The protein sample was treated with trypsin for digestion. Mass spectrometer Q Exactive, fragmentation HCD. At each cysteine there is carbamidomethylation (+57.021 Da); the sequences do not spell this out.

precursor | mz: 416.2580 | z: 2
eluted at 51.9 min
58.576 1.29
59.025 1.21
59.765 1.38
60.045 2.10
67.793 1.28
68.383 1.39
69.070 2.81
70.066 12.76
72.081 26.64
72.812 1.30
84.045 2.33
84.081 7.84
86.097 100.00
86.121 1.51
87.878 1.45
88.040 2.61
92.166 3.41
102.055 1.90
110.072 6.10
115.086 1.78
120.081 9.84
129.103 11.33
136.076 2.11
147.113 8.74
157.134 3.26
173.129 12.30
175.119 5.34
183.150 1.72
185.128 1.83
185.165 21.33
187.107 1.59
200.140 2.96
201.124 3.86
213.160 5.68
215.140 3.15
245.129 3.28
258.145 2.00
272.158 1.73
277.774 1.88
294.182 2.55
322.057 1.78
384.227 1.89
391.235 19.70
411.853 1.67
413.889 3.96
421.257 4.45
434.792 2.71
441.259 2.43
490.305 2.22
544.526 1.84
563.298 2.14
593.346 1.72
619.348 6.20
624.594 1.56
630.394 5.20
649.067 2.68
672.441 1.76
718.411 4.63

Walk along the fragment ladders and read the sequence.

From precursor m/z 416.2580 and charge 2+, the neutral mass comes to 830.501 Da.

y ions, from the C-terminus, starting at water plus a proton (19.018):
y1 147.113: +128.095 = K
y2 294.182: +147.069 = F
y3 391.235: +97.053 = P
y4 490.305: +99.070 = V
y5 619.348: +129.043 = E
y6 718.411: +99.063 = V
Last y ion to MH+: 113.10 = L/I

The matching sequence is IVEVPFK, which has a calculated mass of 830.490 Da. The ladders do not distinguish L from I.

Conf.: 99%
Explained peaks:
147.113 → y1
294.182 → y2
391.235 → y3
490.305 → y4
619.348 → y5
718.411 → y6
213.160 → b2
129.103 → y1-H2O
185.165 → a2
245.129 → int. PF
70.066 → immonium P
72.081 → immonium V
84.045 → immonium E-H2O
84.081 → immonium K-NH3
86.097 → immonium L/I
102.055 → immonium E
120.081 → immonium F